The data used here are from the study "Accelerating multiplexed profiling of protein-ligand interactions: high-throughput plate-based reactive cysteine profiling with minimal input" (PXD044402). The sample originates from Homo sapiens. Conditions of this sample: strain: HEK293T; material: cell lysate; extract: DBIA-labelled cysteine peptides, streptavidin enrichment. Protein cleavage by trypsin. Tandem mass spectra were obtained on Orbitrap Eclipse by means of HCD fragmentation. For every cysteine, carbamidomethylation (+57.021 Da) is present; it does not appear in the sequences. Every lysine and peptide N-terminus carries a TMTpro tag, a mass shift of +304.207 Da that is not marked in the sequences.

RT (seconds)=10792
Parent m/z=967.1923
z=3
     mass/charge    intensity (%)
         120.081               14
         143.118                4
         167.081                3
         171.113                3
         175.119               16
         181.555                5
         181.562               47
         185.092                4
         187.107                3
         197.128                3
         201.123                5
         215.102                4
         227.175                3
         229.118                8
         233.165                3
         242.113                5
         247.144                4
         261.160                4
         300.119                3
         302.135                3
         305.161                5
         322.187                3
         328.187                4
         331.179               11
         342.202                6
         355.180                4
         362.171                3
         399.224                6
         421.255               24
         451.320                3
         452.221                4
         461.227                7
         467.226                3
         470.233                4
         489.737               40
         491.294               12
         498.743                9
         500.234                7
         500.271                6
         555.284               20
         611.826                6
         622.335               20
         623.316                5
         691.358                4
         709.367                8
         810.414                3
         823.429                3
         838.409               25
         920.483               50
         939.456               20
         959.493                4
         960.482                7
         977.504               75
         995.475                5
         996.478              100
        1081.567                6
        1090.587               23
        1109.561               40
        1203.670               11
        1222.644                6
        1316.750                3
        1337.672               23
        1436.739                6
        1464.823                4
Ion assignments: 120.081: imm F, 143.118: internal GI-CO, 167.081: internal PS-H2O, 171.113: internal GI, 175.119: y1, 185.092: internal PS, 187.107: internal DV-CO, 201.123: internal SI, 215.102: internal DV, 227.175: internal II, 229.118: internal ID, 233.165: internal FL-CO, 242.113: internal GPS, 247.144: internal VF, 261.160: internal FL, 302.135: internal SDV, 305.161: y2-NH3, 322.187: y2, 328.187: internal IDV, 342.202: internal IID, 362.171: internal DVF, 399.224: internal GIID, 421.255: y3, 491.294: b1, 500.234: internal PSISD, 622.335: b2, 623.316: y5, 691.358: b3-H2O, 709.367: b3, 810.414: a4, 823.429: y7, 838.409: b4, 920.483: y8, 939.456: b5, 959.493: y9-H2O, 960.482: y9-NH3, 977.504: y9, 996.478: b6, 1081.567: a7, 1090.587: y10, 1109.561: b7, 1203.670: y11, 1222.644: b8, 1316.750: y12, 1337.672: b9, 1436.739: b10
Sequences that fit:
1. WMSETGIIDVFLLLGPSISDVFR (0.99)
Elemental formula: C129[13C]7H212N28[15N]2O37S; Calculated monoisotopic mass: 2898.5526 Da; Mass error: +0.9 ppm; Matched intensity: 77%; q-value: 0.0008; Protein match: Neutral alpha-glucosidase AB (GANAB, Q14697); Protein positions: 355-377; Precursor neutral mass: 2898.555 Da